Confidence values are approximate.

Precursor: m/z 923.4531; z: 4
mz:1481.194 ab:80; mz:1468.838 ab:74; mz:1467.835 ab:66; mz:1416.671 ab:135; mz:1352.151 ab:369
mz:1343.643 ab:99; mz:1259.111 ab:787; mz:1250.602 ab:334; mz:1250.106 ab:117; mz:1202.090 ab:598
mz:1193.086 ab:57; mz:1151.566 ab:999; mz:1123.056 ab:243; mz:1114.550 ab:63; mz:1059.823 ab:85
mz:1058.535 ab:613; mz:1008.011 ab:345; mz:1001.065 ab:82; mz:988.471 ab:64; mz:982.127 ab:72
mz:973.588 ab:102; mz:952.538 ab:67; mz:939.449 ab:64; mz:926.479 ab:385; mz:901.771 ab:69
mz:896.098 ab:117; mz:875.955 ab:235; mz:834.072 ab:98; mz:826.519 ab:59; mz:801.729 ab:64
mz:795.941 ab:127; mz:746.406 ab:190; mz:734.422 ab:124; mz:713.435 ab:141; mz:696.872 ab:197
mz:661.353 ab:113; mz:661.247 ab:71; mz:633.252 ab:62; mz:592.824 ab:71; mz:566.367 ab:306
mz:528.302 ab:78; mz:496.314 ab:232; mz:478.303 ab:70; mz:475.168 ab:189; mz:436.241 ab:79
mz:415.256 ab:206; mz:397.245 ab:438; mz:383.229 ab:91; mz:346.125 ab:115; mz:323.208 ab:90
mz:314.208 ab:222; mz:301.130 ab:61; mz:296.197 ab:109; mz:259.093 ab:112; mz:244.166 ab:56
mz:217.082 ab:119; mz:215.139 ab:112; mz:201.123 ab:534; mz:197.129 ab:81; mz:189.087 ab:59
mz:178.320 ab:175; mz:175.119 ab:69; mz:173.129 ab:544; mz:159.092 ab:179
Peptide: SILTVSEEEWNTGETYTC[Carbamidomethyl]VVAHEALPNRVTER, probability 0.99
PTMs: carbamidomethylation on C18
Molecular formula: C158H248N44O56S
Precursor error: +5.5 ppm
Share of listed intensity explained: 83%
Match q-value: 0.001
Measured neutral mass: 3689.783 Da
Termini: one end was not made by the enzyme
Stretches of unproven order: S1-I2, S6-E7, A24-L25, P26-E31
Labelled peaks: 159.092 = immonium W, 173.129 = a2, 175.119 = y1, 189.087 = int(SE-CO), 197.129 = int(LT-H2O), 201.123 = b2, 215.139 = int(LT), 217.082 = int(SE), 259.093 = int(EE), 296.197 = b3-H2O, 301.130 = int(WN), 314.208 = b3, 346.125 = int(SEE), 397.245 = b4-H2O, 415.256 = b4, 436.241 = y7++, 475.168 = int(SEEE), 496.314 = b5-H2O, 528.302 = y9++, 592.824 = y10++, 661.353 = y11++, 696.872 = y12++, 746.406 = y13++, 795.941 = y14++, 801.729 = y21+++, 875.955 = y15++, 901.771 = y23+++, 926.479 = y16++, 1008.011 = y17++, 1058.535 = y18++, 1059.823 = y27+++, 1114.550 = y19-NH3++, 1123.056 = y19++, 1151.566 = y20++, 1193.086 = y21-H2O++, 1202.090 = y21++, 1250.106 = y22-H2O++, 1250.602 = y22-NH3++, 1259.111 = y22++, 1343.643 = y23-NH3++, 1352.151 = y23++, 1416.671 = y24++, 1481.194 = y25++

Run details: The sample is from Homo sapiens. Experimental condition: method: Orbitrap Fusion Lumos, trypsin digest, EThcD. Cleavage enzyme: trypsin. Precursors were fragmented using HCD.